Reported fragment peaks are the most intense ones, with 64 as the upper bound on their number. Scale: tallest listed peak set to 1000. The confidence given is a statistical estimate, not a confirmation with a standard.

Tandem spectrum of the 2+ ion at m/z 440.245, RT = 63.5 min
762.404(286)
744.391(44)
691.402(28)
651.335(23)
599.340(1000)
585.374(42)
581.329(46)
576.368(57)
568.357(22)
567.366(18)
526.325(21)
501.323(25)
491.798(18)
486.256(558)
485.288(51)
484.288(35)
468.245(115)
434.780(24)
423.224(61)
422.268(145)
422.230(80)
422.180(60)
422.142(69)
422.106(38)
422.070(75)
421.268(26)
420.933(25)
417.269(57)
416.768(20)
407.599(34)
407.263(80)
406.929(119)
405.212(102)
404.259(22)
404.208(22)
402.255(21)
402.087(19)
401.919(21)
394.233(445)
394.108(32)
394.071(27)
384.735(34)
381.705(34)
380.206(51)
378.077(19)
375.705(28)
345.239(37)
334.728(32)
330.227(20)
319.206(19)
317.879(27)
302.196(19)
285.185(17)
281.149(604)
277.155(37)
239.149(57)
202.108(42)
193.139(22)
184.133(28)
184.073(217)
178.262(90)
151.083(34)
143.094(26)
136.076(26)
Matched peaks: 136.076 -> Imm-Y, 277.155 -> int. LY, 281.149 -> y2, 394.233 -> y3, 468.245 -> b5-H2O, 486.256 -> b5, 581.329 -> b6-H2O, 599.340 -> b6, 691.402 -> y6, 744.391 -> b7-H2O, 762.404 -> b7
Rank 1: TSPTVLYV [likely]; or EVKELYV [long shot]; or KLDEIYV [long shot]
The fragments do not clearly separate these candidates.
Measured neutral mass: 878.475 Da

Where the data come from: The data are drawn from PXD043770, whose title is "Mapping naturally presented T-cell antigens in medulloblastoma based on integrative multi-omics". Organism: Homo sapiens. Sample details: material: brain tumor tissue; clinical group: medulloblastoma; extract: HLA class I immunoprecipitation (W6/32). Digestion enzyme: none used. Spectra from Orbitrap Fusion Lumos, fragmentation method CID.